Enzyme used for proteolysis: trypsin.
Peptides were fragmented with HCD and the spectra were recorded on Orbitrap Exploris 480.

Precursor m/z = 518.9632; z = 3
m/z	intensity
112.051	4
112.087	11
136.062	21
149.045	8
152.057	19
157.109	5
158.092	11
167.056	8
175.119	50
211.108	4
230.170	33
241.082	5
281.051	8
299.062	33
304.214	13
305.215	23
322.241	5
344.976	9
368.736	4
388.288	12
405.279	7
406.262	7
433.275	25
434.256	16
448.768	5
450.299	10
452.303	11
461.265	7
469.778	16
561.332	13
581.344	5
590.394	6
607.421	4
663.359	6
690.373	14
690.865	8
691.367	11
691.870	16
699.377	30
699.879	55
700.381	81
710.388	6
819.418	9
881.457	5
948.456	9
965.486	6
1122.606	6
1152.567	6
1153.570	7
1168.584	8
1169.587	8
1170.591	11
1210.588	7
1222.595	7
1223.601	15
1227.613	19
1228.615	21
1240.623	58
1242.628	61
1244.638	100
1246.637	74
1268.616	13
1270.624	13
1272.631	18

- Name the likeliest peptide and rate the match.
  1) [+304.2071]-QQEEEK[+304.2071]R: 99%

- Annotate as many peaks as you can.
  175.119  y1
607.421  y2
304.214  y2^2+
368.736  y3^2+
1122.606  y6
433.275  b1
561.332  b2
690.373  b3
819.418  b4
948.456  b5
157.109  y1-H2O
158.092  y1-NH3
590.394  y2-NH3
405.279  a1
112.087  imm(R-NH3)
305.215  cleaved tag

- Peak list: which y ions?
  y1, y2, y3 and y6.